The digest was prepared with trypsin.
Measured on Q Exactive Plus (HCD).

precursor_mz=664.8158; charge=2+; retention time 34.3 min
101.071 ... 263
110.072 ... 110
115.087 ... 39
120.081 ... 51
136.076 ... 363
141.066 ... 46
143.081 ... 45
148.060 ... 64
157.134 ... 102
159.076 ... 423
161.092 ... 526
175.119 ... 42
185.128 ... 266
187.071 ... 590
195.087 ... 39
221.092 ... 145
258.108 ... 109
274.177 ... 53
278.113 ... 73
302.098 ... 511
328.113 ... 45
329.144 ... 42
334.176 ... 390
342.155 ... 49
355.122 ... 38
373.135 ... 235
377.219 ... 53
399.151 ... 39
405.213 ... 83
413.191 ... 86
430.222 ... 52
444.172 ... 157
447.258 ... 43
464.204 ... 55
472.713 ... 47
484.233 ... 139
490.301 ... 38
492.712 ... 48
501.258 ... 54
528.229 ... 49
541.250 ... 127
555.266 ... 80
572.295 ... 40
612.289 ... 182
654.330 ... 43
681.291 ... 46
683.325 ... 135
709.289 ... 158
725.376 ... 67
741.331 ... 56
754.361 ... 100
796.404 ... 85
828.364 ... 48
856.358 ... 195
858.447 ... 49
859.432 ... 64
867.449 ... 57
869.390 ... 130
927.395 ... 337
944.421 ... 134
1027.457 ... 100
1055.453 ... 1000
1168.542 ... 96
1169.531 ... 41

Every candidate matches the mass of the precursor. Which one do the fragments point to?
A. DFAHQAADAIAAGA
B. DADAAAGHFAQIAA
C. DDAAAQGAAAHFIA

(B)
b and y ion matches: 5 for A, 13 for B and 3 for C.

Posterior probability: 99%
Annotation:
ion	m/z
y2	161.092
y3	274.177
b2	187.071
b3	302.098
b4	373.135
b5	444.172
b8	709.289
b9	856.358
b10	927.395
b10^2+	464.204
b11	1055.453
b11^2+	528.229
b12	1168.542
y2-18	143.081
b4-18	355.122
a2	159.076
a8	681.291
a9	828.364
a11	1027.457
int(IA-28)	157.134
int(IA)	185.128
int(GH)	195.087
int(ADA)	258.108
int(ADAA)	329.144
int(GHF)	342.155
int(AGHF)	413.191
int(HFAQ)	484.233
Q immonium	101.071
H immonium	110.072
F immonium	120.081